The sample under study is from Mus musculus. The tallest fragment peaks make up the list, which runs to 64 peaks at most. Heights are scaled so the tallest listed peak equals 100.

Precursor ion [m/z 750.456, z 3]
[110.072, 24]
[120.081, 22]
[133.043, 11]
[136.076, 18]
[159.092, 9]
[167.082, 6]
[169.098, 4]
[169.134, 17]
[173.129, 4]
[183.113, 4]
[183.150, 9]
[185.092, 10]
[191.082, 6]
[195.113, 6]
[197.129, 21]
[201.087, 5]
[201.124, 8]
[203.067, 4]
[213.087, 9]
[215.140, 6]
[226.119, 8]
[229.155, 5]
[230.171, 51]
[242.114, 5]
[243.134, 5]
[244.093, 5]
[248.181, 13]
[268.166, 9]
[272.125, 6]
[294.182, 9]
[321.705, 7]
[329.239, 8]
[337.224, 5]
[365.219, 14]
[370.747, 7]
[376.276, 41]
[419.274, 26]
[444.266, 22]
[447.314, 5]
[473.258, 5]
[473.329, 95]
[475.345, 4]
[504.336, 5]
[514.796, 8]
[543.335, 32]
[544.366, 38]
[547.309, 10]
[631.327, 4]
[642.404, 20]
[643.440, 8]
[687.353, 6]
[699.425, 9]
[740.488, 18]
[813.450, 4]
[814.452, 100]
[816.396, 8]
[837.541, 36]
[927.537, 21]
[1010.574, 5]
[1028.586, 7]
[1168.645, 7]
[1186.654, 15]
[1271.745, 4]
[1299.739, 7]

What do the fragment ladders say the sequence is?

At charge 3+, a precursor m/z of 750.456 gives a neutral mass of 2248.346 Da.

y ladder from the C-terminus, baseline water + proton = 19.018:
y1 376.276: +357.258 = K(+229.16)
y2 473.329: +97.053 = P
y3 544.366: +71.037 = A
y4 643.440: +99.074 = V
y5 740.488: +97.048 = P
y6 837.541: +97.053 = P
Step from the final y ion to the whole peptide (MH+): 1411.81 = a gap, not read here

b series, read from the N-terminus, beginning at a proton (1.007):
b1 329.239: +328.232 = V with the terminal +229.16
b2 444.266: +115.027 = D
b3 543.335: +99.069 = V
b4 642.404: +99.069 = V
b5 699.425: +57.021 = G
b6 814.452: +115.027 = a gap consistent with D
b7 927.537: +113.085 = L/I
b8 1028.586: +101.049 = T
b10 1186.654: +158.068 = a gap that may be A + S, or G + T (this step gives no order)
b11 1299.739: +113.085 = L/I

b 1299.739 plus y 837.541 differs from the neutral mass plus two protons by 113.08 = L/I

Putting the steps together: [TMT6plex]-VDVVG<115.027>LT<158.068>LLPPVAPK[TMT6plex]. This is not a full sequence. I and L are not distinguished.

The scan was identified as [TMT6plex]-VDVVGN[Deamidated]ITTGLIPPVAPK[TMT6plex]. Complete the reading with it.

N[Deamidated] accounts for the 115.027 gap (calc. 115.027).
TG accounts for the 158.068 gap (calc. 158.069).
The whole peptide comes to 2248.345 Da, against 2248.346 measured.

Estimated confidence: 99%
Peak identities:
169.098: internal-AP
169.134: internal-PV-CO
195.113: internal-PP
197.129: internal-PV
215.140: internal-IT
230.171: whole tag
268.166: internal-PVA
272.125: internal-VGN[Deamidated]
294.182: internal-PPV
329.239: b1
365.219: internal-PPVA
370.747: y5²⁺
376.276: y1
419.274: y6²⁺
444.266: b2
473.329: y2
543.335: b3
544.366: y3
642.404: b4
643.440: y4
699.425: b5
740.488: y5
814.452: b6
837.541: y6
927.537: b7
1010.574: b8-H2O
1028.586: b8
1168.645: b10-H2O
1186.654: b10
1271.745: a11
1299.739: b11